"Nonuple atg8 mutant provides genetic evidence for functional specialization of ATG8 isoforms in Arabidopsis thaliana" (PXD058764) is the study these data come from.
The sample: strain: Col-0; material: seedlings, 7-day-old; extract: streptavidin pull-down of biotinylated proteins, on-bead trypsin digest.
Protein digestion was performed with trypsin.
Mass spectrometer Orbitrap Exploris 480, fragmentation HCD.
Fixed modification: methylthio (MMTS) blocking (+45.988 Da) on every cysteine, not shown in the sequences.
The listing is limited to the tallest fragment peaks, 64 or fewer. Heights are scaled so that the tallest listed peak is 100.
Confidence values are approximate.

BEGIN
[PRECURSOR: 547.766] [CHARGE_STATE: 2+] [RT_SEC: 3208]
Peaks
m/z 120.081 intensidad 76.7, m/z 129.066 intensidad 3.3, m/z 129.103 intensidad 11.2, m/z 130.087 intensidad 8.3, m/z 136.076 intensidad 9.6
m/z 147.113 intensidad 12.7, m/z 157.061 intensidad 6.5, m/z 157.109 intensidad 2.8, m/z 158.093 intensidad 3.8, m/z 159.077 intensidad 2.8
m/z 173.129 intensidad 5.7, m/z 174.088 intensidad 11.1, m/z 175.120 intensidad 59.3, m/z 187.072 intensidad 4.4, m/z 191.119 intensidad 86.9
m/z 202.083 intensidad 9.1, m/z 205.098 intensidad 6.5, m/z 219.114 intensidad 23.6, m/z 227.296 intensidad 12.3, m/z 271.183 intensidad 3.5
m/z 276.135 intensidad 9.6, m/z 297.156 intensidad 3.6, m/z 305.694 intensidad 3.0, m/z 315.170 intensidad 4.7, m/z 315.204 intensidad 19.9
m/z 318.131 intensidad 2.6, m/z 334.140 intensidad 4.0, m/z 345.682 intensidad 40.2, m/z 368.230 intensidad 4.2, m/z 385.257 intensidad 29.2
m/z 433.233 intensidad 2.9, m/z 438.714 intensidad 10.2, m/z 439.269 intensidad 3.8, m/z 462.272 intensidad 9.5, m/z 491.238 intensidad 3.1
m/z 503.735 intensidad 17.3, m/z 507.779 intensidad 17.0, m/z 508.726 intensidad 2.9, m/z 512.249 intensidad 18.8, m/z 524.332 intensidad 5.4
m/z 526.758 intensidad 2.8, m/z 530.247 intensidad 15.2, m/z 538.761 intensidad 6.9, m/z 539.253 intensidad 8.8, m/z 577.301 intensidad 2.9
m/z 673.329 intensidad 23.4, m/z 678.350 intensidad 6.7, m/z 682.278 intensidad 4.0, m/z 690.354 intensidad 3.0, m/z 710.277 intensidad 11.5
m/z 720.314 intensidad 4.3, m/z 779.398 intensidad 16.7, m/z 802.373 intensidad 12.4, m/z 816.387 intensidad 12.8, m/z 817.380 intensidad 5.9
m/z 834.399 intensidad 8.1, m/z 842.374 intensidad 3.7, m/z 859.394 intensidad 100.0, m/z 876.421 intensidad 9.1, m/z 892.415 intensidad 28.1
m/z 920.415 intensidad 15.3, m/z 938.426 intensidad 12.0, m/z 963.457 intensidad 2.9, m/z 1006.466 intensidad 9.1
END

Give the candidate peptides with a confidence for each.
AFGECRPLR
ID confidence: 99%

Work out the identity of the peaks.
[(120.08, "F immonium"), (157.11, "y1-H2O"), (158.09, "y1-NH3"), (159.08, "GE-CO internal"), (175.12, "y1"), (187.07, "GE internal"), (191.12, "a2"), (205.10, "FG internal"), (219.11, "b2"), (271.18, "y4^2"), (276.14, "b3"), (334.14, "FGE internal"), (345.68, "y5^2"), (368.23, "y3-NH3"), (385.26, "y3"), (438.71, "y7^2"), (503.74, "y8-NH3^2"), (512.25, "y8^2"), (524.33, "y4-NH3"), (538.76, "precursor-H2O^2"), (539.25, "precursor-NH3^2"), (673.33, "y5-NH3"), (682.28, "a6"), (690.35, "y5"), (710.28, "b6"), (802.37, "y6-NH3"), (859.39, "y7-NH3"), (876.42, "y7"), (892.42, "a8"), (920.42, "b8"), (1006.47, "y8-NH3")]